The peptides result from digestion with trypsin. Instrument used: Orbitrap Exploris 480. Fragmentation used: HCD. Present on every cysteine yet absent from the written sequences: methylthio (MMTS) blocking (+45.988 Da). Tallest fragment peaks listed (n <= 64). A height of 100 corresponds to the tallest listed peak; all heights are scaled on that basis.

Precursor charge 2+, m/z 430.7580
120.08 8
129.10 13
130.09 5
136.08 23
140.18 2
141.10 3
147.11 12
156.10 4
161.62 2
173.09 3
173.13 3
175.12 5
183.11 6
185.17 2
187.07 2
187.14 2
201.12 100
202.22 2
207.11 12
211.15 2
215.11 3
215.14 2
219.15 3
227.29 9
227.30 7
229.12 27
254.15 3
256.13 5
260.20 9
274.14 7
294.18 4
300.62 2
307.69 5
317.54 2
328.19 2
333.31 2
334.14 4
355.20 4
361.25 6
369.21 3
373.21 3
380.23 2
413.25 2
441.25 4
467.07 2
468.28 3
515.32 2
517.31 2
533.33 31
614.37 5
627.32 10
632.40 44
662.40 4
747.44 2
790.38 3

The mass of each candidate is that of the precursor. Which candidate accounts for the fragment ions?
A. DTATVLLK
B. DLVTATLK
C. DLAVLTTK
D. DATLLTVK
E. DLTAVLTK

DLVTATLK, choice B. b and y ions with a match: 2 for A, 7 for B, 3 for C, 2 for D and 4 for E.

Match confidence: 95%
Fragment ions:
129.10,y1-H2O+
130.09,y1-NH3+
147.11,y1+
173.09,int. TA
187.14,int. TL-CO
201.12,a2+
215.14,int. TL
229.12,b2+
256.13,int. TAT-H2O
260.20,y2+
274.14,int. TAT
328.19,b3+
361.25,y3+
373.21,int. VTAT
515.32,y5-H2O+
533.33,y5+
632.40,y6+